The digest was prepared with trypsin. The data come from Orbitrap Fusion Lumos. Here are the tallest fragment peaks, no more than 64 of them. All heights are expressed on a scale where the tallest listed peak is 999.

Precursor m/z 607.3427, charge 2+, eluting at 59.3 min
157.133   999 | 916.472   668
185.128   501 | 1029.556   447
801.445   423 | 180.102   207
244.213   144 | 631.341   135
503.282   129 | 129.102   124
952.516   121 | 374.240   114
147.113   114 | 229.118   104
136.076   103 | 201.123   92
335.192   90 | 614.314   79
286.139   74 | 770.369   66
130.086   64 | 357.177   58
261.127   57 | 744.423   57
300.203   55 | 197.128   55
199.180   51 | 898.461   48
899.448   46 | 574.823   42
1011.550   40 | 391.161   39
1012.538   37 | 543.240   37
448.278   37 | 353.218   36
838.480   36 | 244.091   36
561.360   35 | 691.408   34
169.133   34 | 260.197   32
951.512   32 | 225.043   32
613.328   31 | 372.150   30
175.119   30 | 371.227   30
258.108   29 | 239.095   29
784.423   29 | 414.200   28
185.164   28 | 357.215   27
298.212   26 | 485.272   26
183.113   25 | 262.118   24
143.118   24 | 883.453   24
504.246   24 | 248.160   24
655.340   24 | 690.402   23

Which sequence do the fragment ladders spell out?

Precursor: m/z 607.3427; charge: 2+; neutral mass: 1212.671 Da.

The y ladder begins at 19.018 (water plus a proton) and is read from the C-terminus:
y1 147.113: +128.095 = K
y2 260.197: +113.084 = L/I
y3 374.240: +114.043 = N
y4 503.282: +129.042 = E
y5 631.341: +128.059 = Q
y6 744.423: +113.082 = L/I
y7 801.445: +57.022 = G
y8 916.472: +115.027 = D
y9 1029.556: +113.084 = L/I
The gap from the last y ion to the whole peptide (MH+) is 184.12, which corresponds to a gap (could be A + L/I, in either order)

b ladder (N-terminus first), start = proton (1.007):
b2 185.128: +184.121 = a gap (could be A + L/I, in either order)
b3 298.212: +113.084 = L/I

Sequence with mass gaps: (184.121 Da)LDGLQENLK. Mass does not tell L from I, so L stands for either.

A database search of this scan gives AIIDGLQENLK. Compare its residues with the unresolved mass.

The gap of 184.121 is AI, calculated 184.121.
The peptide's calculated mass is 1212.671 Da.

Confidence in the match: 99%
Peak identities:
129.102 → y1-H2O
130.086 → y1-NH3
147.113 → y1
157.133 → a2
185.128 → b2
201.123 → int ID-CO
229.118 → int ID
244.091 → int EN
258.108 → int QE
260.197 → y2
286.139 → int IDG
298.212 → b3
357.177 → int ENL
357.215 → y3-NH3
372.150 → int QEN
374.240 → y3
414.200 → int DGLQ
485.272 → y4-H2O
503.282 → y4
613.328 → y5-H2O
614.314 → y5-NH3
631.341 → y5
744.423 → y6
784.423 → y7-NH3
801.445 → y7
898.461 → y8-H2O
899.448 → y8-NH3
916.472 → y8
1011.550 → y9-H2O
1012.538 → y9-NH3
1029.556 → y9
Probably mixed in: LM[Oxidation]NFEIISTK, 2+, precursor 606.32. Ions: y2 248.160, b2 261.127, y3 335.192, y4 448.278, y5 561.360, y6 690.402, y8 951.512